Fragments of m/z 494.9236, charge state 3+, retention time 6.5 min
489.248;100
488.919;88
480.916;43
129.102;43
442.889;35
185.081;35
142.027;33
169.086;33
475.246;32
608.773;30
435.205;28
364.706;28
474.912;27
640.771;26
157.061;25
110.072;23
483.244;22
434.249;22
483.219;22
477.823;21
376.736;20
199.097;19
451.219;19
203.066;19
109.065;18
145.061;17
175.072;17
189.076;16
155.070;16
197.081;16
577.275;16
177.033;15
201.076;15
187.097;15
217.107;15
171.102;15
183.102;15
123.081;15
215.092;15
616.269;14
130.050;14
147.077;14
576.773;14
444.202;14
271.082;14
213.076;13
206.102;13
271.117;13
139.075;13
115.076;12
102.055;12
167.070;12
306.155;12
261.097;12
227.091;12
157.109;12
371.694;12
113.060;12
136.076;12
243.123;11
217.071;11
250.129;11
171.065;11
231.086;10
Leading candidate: GRGSEEDRAPRPR (fairly confident, 90%)
Modifications: none
Chemical formula: C58H99N25O21
Theoretical neutral mass: 1481.7447 Da
Matched intensity: 23%
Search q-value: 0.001
From protein: Secretogranin-1 (Chgb, P16014)
Precursor neutral mass: 1481.749 Da
Order not fixed by the main ion series: G1-E6, A9-R13
Peak identities: {"102.06": "E immonium", "157.11": "y1-H2O", "376.74": "y6++", "434.25": "y7++", "435.21": "b8-H2O++", "444.20": "b8++", "488.92": "p-H2O+++", "489.25": "p-NH3+++", "616.27": "b6"}

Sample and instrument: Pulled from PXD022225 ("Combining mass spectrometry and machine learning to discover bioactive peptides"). Sample species: Mus musculus. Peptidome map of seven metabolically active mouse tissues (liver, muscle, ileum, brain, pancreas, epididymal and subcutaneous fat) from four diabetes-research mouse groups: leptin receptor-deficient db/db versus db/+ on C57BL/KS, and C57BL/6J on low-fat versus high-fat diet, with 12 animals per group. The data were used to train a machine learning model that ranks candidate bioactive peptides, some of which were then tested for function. Conditions of this sample: material: brain; strain: C57BL/KS; genotype: Lepr db/+; health: lean control; time: age 15 weeks. The peptides were not produced by a protease digestion step. Fragmentation | HCD.